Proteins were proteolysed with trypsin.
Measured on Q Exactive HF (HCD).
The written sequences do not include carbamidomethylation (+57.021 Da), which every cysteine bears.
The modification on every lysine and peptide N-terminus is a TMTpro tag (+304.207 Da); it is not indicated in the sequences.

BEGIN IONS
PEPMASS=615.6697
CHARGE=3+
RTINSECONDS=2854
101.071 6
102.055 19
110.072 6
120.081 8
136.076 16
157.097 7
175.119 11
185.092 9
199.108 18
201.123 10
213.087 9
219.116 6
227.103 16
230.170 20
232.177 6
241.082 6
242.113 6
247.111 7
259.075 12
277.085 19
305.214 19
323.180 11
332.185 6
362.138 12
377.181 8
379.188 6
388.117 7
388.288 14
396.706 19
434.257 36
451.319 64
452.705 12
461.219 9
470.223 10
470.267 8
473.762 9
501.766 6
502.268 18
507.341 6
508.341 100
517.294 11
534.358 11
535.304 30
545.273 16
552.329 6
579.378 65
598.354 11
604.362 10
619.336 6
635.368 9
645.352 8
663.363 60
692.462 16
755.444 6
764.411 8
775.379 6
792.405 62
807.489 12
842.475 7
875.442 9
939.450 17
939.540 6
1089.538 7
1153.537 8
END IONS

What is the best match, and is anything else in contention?
* ETQEM(ox)VDLAGK - 99%

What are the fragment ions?
y1 (451.32) | y2 (508.34) | y3 (579.38) | y4 (692.46) | y5 (807.49) | b1 (434.26) | b2 (535.30) | b3 (663.36) | b4 (792.41) | b7 (1153.54) | b2-H2O (517.29) | b3-H2O (645.35) | b4-NH3 (775.38) | b5-CH4SO (875.44) | b7-CH4SO (1089.54) | a3 (635.37) | a4 (764.41) | internal M(ox)V-CO (219.12) | internal M(ox)V (247.11) | internal EM(ox)-H2O (259.08) | internal EM(ox) (277.09) | internal M(ox)VD (362.14) | imm. Q (101.07) | imm. E (102.06) | whole tag (305.21)

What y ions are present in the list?
y1, y2, y3, y4 and y5.

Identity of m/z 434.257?
The peak at m/z 434.257 belongs to b1, i.e. the first residue (E), charge 1+.

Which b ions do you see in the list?
b1, b2, b3, b4 and b7.